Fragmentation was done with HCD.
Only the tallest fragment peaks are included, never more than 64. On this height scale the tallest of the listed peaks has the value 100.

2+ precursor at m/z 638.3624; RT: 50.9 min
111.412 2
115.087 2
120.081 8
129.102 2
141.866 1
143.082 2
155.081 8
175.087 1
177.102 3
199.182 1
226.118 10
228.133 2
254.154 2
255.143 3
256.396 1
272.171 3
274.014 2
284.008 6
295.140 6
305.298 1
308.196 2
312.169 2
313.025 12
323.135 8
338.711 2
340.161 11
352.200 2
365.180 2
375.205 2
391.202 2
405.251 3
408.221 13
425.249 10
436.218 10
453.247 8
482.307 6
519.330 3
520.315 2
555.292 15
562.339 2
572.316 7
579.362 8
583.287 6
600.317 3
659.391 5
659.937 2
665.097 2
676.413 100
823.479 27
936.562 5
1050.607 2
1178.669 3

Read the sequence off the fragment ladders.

For the precursor at m/z 638.3624 in charge state 2+, the neutral mass is 1274.710 Da.

Series: y; read from: C-terminus; start: water plus a proton (19.018):
y2 272.171: +253.153 = a gap that fits P + R (order open)
y4 482.307: +210.136 = a gap that fits L/I + P (order open)
y5 579.362: +97.055 = P
y6 676.413: +97.051 = P
y7 823.479: +147.066 = F
y8 936.562: +113.083 = L/I
y9 1050.607: +114.045 = N
y? 1178.669: +128.062 = a gap that fits Q, or A + G (order open)
The whole peptide (MH+) lies 97.05 above the last y ion, matching P

The b ladder begins at 1.007 (a proton) and is read from the N-terminus:
b2 155.081: +154.074 = a gap that fits G + P (order open)
b3 226.118: +71.037 = A
b4 340.161: +114.043 = N
b5 453.247: +113.086 = L/I
b6 600.317: +147.070 = F

Given the precursor mass, the b ion at 155.081 and the y ion at 1178.669 break bonds that are 57.03 apart: G

Together the steps give PGANLFPP<210.136><253.153>, with each open stretch written as its mass. I and L are not distinguished.

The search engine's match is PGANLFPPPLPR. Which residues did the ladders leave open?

- PL: calculated 210.137, observed 210.136
- PR: calculated 253.154, observed 253.153
Total: 1274.714 Da calculated, 1274.710 Da from the precursor.

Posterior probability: 99%
Peak identities:
* 120.08 = imm. F
* 155.08 = b_2+
* 226.12 = b_3+
* 228.13 = internal-NL
* 255.14 = y_2-NH3+
* 272.17 = y_2+
* 308.20 = internal-PPL
* 323.14 = b_4-NH3+
* 338.71 = y_6++
* 340.16 = b_4+
* 375.21 = internal-NLF
* 405.25 = internal-PPPL
* 425.25 = a_5+
* 436.22 = b_5-NH3+
* 453.25 = b_5+
* 482.31 = y_4+
* 562.34 = y_5-NH3+
* 572.32 = a_6+
* 579.36 = y_5+
* 583.29 = b_6-NH3+
* 600.32 = b_6+
* 659.39 = y_6-NH3+
* 676.41 = y_6+
* 823.48 = y_7+
* 936.56 = y_8+
* 1050.61 = y_9+
* 1178.67 = y_11+